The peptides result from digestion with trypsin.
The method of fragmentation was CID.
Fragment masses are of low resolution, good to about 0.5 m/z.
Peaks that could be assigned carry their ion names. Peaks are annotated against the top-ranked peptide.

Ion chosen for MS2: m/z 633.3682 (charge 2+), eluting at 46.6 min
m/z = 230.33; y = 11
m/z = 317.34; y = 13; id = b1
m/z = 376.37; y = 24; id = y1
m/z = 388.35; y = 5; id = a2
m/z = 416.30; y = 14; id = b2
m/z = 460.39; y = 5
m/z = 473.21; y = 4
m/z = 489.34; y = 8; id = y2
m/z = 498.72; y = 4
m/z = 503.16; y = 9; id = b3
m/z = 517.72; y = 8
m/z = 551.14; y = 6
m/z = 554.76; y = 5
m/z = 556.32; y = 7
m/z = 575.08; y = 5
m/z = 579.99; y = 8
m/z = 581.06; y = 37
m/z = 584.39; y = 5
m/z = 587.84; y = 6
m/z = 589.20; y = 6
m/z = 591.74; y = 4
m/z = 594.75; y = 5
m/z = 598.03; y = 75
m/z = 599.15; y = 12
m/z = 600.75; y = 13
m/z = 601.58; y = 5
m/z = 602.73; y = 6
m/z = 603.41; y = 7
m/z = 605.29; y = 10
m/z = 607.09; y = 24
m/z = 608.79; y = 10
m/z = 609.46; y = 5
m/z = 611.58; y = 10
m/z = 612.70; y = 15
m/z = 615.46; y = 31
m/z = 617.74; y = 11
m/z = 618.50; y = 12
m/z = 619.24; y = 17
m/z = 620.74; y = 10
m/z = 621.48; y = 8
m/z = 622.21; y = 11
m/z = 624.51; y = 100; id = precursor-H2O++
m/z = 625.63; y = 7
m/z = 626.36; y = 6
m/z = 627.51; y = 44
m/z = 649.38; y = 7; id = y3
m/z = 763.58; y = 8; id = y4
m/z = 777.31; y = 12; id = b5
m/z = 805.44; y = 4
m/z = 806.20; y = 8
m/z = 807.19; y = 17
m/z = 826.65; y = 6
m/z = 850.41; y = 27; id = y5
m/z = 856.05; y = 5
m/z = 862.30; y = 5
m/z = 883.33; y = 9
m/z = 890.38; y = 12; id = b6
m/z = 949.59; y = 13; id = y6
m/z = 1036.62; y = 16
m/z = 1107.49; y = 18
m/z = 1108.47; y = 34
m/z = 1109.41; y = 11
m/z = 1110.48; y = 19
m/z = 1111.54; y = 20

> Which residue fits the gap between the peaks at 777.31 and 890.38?
Peak-to-peak difference 113.07; matches leucine or isoleucine (L/I), residue mass 113.08.

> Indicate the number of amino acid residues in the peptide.
It contains 7 residues.

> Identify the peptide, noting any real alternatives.
[TMT6plex]-SVSNC[Carbamidomethyl]LK[TMT6plex] (0.99)